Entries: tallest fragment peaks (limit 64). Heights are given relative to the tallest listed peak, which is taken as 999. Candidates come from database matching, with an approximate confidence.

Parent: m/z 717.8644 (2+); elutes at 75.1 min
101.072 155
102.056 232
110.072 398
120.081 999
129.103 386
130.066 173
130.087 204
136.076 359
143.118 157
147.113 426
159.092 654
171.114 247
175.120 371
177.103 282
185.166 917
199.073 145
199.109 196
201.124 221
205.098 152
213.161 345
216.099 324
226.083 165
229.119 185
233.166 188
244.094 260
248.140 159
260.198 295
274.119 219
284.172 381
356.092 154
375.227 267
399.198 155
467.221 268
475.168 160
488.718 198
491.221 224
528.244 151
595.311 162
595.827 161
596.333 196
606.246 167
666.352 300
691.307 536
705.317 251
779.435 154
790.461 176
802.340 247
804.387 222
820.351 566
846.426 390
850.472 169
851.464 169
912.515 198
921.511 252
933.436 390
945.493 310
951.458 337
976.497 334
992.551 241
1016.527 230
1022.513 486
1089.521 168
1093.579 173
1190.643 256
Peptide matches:
- WSNAGELM[+15.9949]ELIR - 90%
Calculated mass: 1433.6973 Da
Precursor mass error: +11.8 ppm
Explained intensity: 12%
Bond coverage: 4 of 11
From protein: Translation initiation factor eIF2B subunit beta (EIF2B2, P49770)
Protein positions: 51-62
Species: Homo sapiens
Order not shown by the fragments: W1-S2, N3-A4, G5-E6, L7-I11
Interpreted peaks:
101.072 155 [?]
102.056 232 [imm(E)]
110.072 398 [?]
120.081 999 [?]
129.103 386 [?]
130.066 173 [?]
130.087 204 [?]
136.076 359 [?]
143.118 157 [?]
147.113 426 [?]
159.092 654 [imm(W)]
171.114 247 [?]
175.120 371 [y1]
177.103 282 [?]
185.166 917 [?]
199.073 145 [?]
199.109 196 [?]
201.124 221 [?]
205.098 152 [?]
213.161 345 [?]
216.099 324 [?]
226.083 165 [?]
229.119 185 [?]
233.166 188 [?]
244.094 260 [?]
248.140 159 [?]
260.198 295 [?]
274.119 219 [b2]
284.172 381 [?]
356.092 154 [?]
375.227 267 [?]
399.198 155 [?]
467.221 268 [?]
475.168 160 [?]
488.718 198 [?]
491.221 224 [?]
528.244 151 [?]
595.311 162 [?]
595.827 161 [?]
596.333 196 [?]
606.246 167 [?]
666.352 300 [?]
691.307 536 [?]
705.317 251 [?]
779.435 154 [?]
790.461 176 [y6]
802.340 247 [?]
804.387 222 [?]
820.351 566 [?]
846.426 390 [?]
850.472 169 [?]
851.464 169 [?]
912.515 198 [y8-CH4SO]
921.511 252 [?]
933.436 390 [?]
945.493 310 [?]
951.458 337 [?]
976.497 334 [y8]
992.551 241 [?]
1016.527 230 [?]
1022.513 486 [?]
1089.521 168 [?]
1093.579 173 [?]
1190.643 256 [?]
Likely interfering peptide: VIEVSHWGNIAVEENVDLK (3+), giving 147.113 -> y1, 213.161 -> b2, 260.198 -> y2, 375.227 -> y3, 846.426 -> y7, 945.493 -> y8, 1016.527 -> y9

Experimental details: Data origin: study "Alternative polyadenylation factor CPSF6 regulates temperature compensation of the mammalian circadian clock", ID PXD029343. Organism(s): Homo sapiens. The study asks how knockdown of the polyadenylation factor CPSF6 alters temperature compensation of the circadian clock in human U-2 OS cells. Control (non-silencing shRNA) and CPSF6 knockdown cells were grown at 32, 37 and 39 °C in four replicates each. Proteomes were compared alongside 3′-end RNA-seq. Recorded for this sample: strain: U-2 OS; material: cells. Digested with trypsin. Data were collected with HCD fragmentation on Q Exactive HF.